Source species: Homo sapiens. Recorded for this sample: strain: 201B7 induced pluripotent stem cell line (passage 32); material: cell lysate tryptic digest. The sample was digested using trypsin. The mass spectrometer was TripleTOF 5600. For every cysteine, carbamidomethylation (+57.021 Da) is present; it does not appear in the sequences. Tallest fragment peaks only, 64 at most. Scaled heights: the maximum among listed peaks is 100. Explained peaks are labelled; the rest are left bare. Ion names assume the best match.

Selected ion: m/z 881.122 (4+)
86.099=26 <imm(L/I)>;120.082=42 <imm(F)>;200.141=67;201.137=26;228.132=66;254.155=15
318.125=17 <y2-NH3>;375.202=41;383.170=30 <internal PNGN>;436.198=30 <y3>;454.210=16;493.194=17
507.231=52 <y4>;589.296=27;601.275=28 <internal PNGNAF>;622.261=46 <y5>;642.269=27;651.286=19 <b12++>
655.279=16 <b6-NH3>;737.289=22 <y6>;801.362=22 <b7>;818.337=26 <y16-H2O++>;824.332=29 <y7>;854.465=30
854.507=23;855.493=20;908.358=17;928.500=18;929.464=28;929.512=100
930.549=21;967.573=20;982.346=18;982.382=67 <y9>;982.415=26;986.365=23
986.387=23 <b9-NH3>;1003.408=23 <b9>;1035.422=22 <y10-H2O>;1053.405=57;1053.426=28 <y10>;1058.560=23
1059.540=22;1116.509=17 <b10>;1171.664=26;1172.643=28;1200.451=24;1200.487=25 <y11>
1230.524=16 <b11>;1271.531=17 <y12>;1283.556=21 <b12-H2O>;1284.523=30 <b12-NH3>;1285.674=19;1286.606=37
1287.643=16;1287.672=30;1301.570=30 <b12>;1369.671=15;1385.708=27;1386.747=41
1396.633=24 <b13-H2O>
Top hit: QTFTGHESDINAICFFPNGNAFATGSDDATCR
Estimated probability: 0.90
Modified residues: only the fixed ones
Formula: C149H217N43O53S2
Intensity explained: 42%
Cleavages seen: 14 of 31
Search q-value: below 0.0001
Species: Homo sapiens
Measured neutral mass: 3520.459 Da